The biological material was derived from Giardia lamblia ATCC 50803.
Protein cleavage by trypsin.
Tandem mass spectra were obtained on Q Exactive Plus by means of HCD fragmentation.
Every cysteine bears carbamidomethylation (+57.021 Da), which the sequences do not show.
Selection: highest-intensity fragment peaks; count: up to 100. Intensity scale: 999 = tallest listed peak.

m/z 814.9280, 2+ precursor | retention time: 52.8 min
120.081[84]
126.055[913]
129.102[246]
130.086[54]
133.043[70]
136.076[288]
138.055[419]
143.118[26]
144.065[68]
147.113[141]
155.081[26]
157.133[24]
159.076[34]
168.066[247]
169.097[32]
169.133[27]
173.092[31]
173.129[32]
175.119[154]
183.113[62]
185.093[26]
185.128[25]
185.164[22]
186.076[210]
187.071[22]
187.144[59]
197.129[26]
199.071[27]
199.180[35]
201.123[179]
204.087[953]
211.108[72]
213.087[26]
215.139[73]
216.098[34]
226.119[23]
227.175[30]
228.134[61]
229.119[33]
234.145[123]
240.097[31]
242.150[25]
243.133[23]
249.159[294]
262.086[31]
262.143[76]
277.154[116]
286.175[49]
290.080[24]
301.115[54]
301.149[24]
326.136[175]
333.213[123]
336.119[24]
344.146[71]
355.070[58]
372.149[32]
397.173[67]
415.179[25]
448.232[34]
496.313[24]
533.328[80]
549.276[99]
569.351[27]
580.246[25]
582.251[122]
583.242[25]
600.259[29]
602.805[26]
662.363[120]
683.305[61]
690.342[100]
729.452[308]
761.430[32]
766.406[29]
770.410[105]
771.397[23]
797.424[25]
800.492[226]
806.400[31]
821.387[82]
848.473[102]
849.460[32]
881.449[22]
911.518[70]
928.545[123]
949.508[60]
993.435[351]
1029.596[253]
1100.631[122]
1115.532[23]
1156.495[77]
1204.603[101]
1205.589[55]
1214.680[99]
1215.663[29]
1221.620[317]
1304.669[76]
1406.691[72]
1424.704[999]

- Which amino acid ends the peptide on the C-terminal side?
  Lysine, K.

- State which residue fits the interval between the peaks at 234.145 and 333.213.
  Spacing 99.068 -> valine (V), residue mass 99.068.

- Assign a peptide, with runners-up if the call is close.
  EVDANATQAPVSIVSK - 99%

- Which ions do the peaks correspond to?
  y1 +K 147.113
y2 +S 234.145
y3 +V 333.213
y5 +SI 533.328
y7 +PV 729.452
y8 +A 800.492
y9 +Q 928.545
y10 +T 1029.596
y11 +A 1100.631
y12 +N 1214.680
b2 +EV 229.119
b3 +D 344.146
b4 +A 415.179
b6 +NA 600.259
y1-H2O 129.102
y1-NH3 130.086
y9-NH3 911.518
b2-H2O 211.108
b3-H2O 326.136
b4-H2O 397.173
b6-H2O 582.251
b6-NH3 583.242
b7-H2O 683.305
a2 201.123
int(DAN) 301.115
int(ATQ) 301.149
int(DANA) 372.149
int(PVSIV) 496.313

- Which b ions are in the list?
  b2, b3, b4 and b6.

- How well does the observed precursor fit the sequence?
  From the calculated m/z, 814.9281, an error of -0.2 ppm follows.